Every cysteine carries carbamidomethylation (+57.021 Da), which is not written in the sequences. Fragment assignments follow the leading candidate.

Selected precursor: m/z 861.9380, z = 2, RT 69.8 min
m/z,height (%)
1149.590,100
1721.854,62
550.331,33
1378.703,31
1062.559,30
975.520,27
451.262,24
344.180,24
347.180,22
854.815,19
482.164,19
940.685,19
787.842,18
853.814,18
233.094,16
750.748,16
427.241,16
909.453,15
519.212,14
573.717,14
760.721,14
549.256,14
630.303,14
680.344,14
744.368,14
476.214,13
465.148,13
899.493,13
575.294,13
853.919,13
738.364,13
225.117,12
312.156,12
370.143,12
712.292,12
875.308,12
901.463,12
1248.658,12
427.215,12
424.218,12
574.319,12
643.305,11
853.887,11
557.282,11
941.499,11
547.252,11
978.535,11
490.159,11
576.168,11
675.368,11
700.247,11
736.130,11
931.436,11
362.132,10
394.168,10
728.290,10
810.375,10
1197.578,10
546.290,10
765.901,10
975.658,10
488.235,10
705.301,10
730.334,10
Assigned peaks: 451.26 [y3]; 550.33 [y4]; 975.52 [y8]; 1062.56 [y9]; 1149.59 [y10]; 575.29 [y10^2]; 1248.66 [y11]; 233.09 [b2]; 680.34 [y12-H2O^2]; 643.31 [b6-H2O]; 730.33 [b7-H2O]; 312.16 [PDV internal]; 344.18 [TIE internal]
Proposed peptide: MTIEVSSNPDVVYLR
Certainty: 99%
Formula: C75H123N19O25S; Monoisotopic mass: 1721.8658 Da; Error: -2.5 ppm; Intensity explained: 31%; Cleavages seen: 7 of 14; Stretches of unproven order: M1-T2, I3-E4, N8-V11, Y13-R15

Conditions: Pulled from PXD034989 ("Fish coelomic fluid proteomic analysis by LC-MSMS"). Digestion protease: trypsin. The mass spectrometer used for acquisition was timsTOF Pro.